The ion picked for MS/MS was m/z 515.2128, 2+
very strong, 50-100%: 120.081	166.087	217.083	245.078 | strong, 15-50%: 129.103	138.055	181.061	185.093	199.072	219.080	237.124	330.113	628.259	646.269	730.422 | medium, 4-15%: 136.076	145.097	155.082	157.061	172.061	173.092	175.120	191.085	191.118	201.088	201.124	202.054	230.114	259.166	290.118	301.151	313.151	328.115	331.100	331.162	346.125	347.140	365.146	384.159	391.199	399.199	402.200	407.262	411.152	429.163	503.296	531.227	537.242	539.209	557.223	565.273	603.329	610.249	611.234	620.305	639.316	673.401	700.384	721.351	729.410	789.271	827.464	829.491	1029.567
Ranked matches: {"DETTQAM[Oxidation]AF": "near certain, 99%"}
Mods: oxidation on M7
Calculated mass: 1028.4121 Da
Error: -1.0 ppm
Bonds covered: 5 of 8
Protein match: Splicing factor U2AF 65 kDa subunit (U2AF2, P26368)
Neutral mass: 1028.411 Da
Explained peaks: y1+ = 166.09; y2+ = 237.12; y3+ = 384.16; b2+ = 245.08; b3+ = 346.13; b6+ = 646.27; y4-CH4SO+ = 391.20; y6-CH4SO+ = 620.31; y7-CH4SO+ = 721.35; b3-H2O+ = 328.12; b4-H2O+ = 429.16; b5-H2O+ = 557.22; b6-H2O+ = 628.26; a2+ = 217.08; internal AM[Oxidation]-CO = 191.09; internal AM[Oxidation] = 219.08; internal TQ = 230.11; internal AM[Oxidation]A = 290.12; internal TQA = 301.15; internal TTQ-H2O = 313.15; internal TTQ = 331.16; internal QAM[Oxidation] = 347.14; internal TTQA = 402.20; immonium F = 120.08

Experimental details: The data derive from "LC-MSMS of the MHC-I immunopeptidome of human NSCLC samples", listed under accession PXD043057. The sample was sourced from Homo sapiens. Experimental condition: material: lung tumor tissue; clinical group: non-small cell lung carcinoma; extract: MHC class I immunoprecipitation (W6/32), eluted peptides. Peptides analyzed as is, no protease digest. MS used: orbitrap.